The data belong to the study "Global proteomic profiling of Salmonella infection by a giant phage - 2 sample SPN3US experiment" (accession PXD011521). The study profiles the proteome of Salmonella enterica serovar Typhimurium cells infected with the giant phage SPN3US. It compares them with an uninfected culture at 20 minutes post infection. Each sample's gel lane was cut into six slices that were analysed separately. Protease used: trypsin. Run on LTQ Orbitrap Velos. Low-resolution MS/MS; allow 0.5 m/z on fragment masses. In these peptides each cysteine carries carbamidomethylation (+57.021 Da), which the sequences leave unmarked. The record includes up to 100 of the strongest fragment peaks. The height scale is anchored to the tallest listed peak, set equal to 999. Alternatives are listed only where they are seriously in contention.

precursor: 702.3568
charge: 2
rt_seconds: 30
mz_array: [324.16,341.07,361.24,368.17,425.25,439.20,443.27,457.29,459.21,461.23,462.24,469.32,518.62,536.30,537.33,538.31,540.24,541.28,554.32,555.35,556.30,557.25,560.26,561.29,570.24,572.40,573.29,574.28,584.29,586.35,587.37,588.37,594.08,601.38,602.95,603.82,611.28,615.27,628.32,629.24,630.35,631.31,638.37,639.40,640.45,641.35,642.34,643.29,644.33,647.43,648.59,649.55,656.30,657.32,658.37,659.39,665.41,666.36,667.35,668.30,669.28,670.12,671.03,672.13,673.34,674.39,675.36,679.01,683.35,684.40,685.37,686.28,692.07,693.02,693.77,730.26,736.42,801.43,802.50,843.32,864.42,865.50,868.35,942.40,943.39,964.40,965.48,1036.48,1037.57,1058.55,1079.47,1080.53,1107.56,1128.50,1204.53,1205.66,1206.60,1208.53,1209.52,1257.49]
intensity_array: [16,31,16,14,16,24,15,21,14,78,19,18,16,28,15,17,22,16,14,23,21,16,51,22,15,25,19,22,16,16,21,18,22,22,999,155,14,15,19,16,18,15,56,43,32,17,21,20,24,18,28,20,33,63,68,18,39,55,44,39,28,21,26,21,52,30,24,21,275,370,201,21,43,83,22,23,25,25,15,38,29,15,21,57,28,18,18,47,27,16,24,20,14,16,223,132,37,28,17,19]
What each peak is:
| m/z | ion |
|---|---|
| 536.30 | y4 |
| 665.41 | y5 |
| 736.42 | y6 |
| 864.42 | y7 |
| 1036.48 | y9 |
| 1204.53 | y11 |
| 602.95 | y11^2 |
| 540.24 | b6 |
| 868.35 | b9 |
| 693.02 | p-H2O^2 |
| 865.50 | y7+i |
| 1037.57 | y9+i |
| 1205.66 | y11+i |
Best hit: AQPAGDKAEFIEK (0.99)
PTMs: none
Formula: C62H98N16O21
Monoisotopic mass: 1402.7092 Da
Precursor error: -7.3 ppm
Order taken from the database: A1-Q2, P3-A4, G5-D6, F10-K13